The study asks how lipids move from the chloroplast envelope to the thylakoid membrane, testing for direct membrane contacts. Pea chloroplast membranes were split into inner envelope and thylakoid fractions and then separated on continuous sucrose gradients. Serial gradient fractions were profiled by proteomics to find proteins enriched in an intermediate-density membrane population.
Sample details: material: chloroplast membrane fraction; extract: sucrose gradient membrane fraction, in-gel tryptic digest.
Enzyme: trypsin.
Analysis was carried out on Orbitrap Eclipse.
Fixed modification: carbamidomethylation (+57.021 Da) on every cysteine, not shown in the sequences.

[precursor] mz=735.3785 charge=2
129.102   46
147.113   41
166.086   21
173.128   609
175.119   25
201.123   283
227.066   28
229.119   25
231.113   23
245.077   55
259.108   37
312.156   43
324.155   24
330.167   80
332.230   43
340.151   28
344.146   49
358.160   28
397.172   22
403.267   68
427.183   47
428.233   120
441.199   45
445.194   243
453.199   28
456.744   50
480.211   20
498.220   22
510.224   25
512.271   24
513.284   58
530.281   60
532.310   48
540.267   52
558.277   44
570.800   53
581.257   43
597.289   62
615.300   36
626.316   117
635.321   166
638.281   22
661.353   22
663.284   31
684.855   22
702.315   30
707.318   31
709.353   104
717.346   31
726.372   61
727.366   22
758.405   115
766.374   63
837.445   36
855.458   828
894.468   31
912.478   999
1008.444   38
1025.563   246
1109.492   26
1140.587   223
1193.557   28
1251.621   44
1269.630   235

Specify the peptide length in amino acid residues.
Its length is 14 residues.

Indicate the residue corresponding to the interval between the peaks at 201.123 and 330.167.
That is a gap of 129.044, so it matches glutamate (E) (residue mass 129.043).

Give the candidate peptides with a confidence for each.
1. TVEDLGPPEEAGKK, 99%

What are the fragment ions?
y9 912.478, y8 855.458, a2 173.128, b2 201.123, y10 1025.563, b4 445.194, y12 1269.630, y11 1140.587, y12(2+) 635.321, y8(2+) 428.233, y12-18(2+) 626.316, y7 758.405, b3 330.167, y4 403.267, b6-18 597.289, precursor-18(2+) 726.372, a5 530.281, y10(2+) 513.284, int(ED) 245.077, y11(2+) 570.800, b5-18 540.267, y9(2+) 456.744, int(VED) 344.146, y5 532.310, b4-18 427.183, y1-18 129.102, y12-18 1251.621, b5 558.277, b3-18 312.156, y3 332.230, int(PPEEAG) 581.257, y1 147.113, y8-18 837.445, b6 615.300, y9-18 894.468, int(EDL) 358.160, int(PPEE) 453.199, int(EDL-18) 340.151, int(ED-18) 227.066, int(VE) 229.119, int(PPE) 324.155, y13(2+) 684.855, y6 661.353

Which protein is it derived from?
PsbP domain-containing protein 1 (KIW84_030677, A0A9D5AUA0, Pisum sativum), residues 124 to 137.

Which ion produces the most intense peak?
m/z 912.478 is assigned as y9, that is, the last 9 residues (GPPEEAGKK), charge 1+.

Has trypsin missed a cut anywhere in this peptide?
1 (after K13).